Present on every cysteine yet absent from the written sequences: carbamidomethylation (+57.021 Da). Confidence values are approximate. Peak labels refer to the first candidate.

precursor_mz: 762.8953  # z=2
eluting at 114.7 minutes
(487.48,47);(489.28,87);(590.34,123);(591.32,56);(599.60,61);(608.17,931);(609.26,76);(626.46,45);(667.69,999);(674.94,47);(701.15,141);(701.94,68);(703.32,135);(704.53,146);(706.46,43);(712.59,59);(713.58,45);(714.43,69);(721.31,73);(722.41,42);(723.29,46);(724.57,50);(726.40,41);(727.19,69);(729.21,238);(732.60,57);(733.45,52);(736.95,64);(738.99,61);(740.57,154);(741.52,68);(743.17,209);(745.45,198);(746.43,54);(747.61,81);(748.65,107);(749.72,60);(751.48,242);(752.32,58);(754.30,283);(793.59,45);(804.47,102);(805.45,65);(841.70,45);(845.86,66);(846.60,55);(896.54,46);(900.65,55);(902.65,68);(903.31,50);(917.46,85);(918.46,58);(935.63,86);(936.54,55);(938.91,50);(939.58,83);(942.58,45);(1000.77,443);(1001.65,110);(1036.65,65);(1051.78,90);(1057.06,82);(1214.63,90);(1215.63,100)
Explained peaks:
ion	m/z
y3 +WQR	489.28
y4 +T	590.34
y6 +TL	804.47
y10	1214.63
b6	721.31
b8 +TL	935.63
b9 +T	1036.65
b5 or y10(2+)	608.17
y5 or b6-H2O	703.32
y7 or b8-H2O	917.46
y4 isotope	591.32
b6 isotope	722.41
y6 isotope	805.45
b8 isotope	936.54
ID: FYPAEITLTWQR, probability 0.99
Modifications: none
Chemical formula: C73H105N17O19
Calculated mass: 1523.7773 Da
Precursor error: -0.8 ppm
Intensity explained: 27%
Cleavages seen: 4 of 11
Cleavage: one end was not made by the enzyme
Order not shown by the fragments: F1-Y2, P3-I6, T7-L8, W10-R12

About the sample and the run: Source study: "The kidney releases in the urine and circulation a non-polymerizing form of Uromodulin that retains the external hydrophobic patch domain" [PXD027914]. Origin (species): Homo sapiens. The sample: method: Orbitrap Fusion Lumos, trypsin digest, CID. Digestion was done with trypsin. Peptide fragmentation: CID. Fragment masses are of low resolution, good to about 0.5 m/z.